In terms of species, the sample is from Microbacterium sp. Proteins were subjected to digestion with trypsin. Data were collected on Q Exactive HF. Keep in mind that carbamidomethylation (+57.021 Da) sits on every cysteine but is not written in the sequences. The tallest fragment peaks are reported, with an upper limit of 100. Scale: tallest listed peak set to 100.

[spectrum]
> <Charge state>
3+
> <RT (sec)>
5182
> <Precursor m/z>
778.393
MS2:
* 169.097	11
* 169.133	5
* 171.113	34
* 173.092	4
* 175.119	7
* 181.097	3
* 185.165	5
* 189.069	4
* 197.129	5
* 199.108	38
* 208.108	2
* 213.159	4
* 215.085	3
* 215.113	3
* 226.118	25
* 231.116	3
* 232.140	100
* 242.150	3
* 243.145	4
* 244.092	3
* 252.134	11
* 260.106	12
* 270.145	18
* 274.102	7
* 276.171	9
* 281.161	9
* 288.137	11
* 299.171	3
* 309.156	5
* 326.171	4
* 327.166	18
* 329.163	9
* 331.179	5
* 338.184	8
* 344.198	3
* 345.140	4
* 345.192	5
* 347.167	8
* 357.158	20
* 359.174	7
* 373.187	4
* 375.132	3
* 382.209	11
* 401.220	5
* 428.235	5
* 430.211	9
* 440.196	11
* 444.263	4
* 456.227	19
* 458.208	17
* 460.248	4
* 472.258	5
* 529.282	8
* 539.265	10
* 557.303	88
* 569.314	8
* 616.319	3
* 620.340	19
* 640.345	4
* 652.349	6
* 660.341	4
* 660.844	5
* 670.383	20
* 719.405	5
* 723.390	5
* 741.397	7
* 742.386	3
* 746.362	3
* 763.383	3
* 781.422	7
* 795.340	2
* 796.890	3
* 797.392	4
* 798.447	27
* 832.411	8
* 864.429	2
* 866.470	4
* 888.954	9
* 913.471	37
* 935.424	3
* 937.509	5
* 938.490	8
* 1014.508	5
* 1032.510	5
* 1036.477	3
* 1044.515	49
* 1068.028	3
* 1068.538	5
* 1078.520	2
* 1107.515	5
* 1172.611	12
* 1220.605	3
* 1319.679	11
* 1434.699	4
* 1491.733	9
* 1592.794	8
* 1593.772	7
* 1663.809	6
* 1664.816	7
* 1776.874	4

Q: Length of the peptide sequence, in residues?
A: A total of 22 residues.

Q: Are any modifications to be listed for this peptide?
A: No reportable modification.

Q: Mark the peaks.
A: {"232.140": "y2", "557.303": "y5", "1044.515": "y9", "199.108": "b2", "913.471": "y8", "171.113": "a2", "798.447": "y7", "226.118": "internal PAG", "357.158": "internal PAGM", "670.383": "y6", "456.227": "internal PAGMV", "327.166": "b4", "270.145": "b3", "458.208": "b5", "1172.611": "y10", "260.106": "internal AGM", "169.097": "internal PA", "252.134": "b3-H2O", "1319.679": "y11", "288.137": "internal GMV", "440.196": "b5-H2O", "539.265": "b6-H2O", "888.954": "b17^2", "276.171": "internal FK", "1491.733": "y13", "430.211": "a5", "329.163": "y3-H2O", "569.314": "internal PAGMVL", "938.490": "y17^2", "832.411": "b16^2", "347.167": "y3", "1592.794": "y14", "274.102": "internal TGD", "781.422": "y7-NH3", "359.174": "internal AGMV", "1664.816": "b16+i", "175.119": "y1", "741.397": "b8", "1663.809": "b16", "652.349": "b7-H2O", "1032.510": "y19^2", "401.220": "internal GMVL", "309.156": "b4-H2O", "1014.508": "b11", "723.390": "b8-H2O", "1068.538": "y20^2+i", "660.844": "y11^2+i", "185.165": "internal VL-CO", "189.069": "internal GM", "326.171": "internal PLD", "797.392": "y14^2+i", "345.140": "internal ATGD", "660.341": "y11^2", "1434.699": "y12", "1776.874": "b17", "213.159": "internal VL", "460.248": "y4", "173.092": "internal AT", "181.097": "b2-H2O", "746.362": "y13^2", "375.132": "internal MDQ", "244.092": "internal DQ", "796.890": "y14^2", "299.171": "a4", "215.113": "y2-NH3", "242.150": "a3", "344.198": "internal MVL", "1068.028": "y20^2", "231.116": "internal MV"}

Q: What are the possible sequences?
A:
1) TPAGMVLATGDFKMDQLPLDGR | near certain, 99%

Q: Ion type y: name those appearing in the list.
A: y1, y2, y3, y4, y5, y6, y7, y8, y9, y10, y11, y12, y13, y14, y17, y19 and y20.

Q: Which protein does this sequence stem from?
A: Ribonuclease J (NMQ05_10300, A0ACD4B1R2, Microbacterium maritypicum), residues 160 to 181; the same sequence is also encoded elsewhere (other genes: 1).

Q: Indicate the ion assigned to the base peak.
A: m/z 232.140: y2, the last 2 residues (GR), charge 1+.

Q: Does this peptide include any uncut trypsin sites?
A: 1, C-terminal to K13.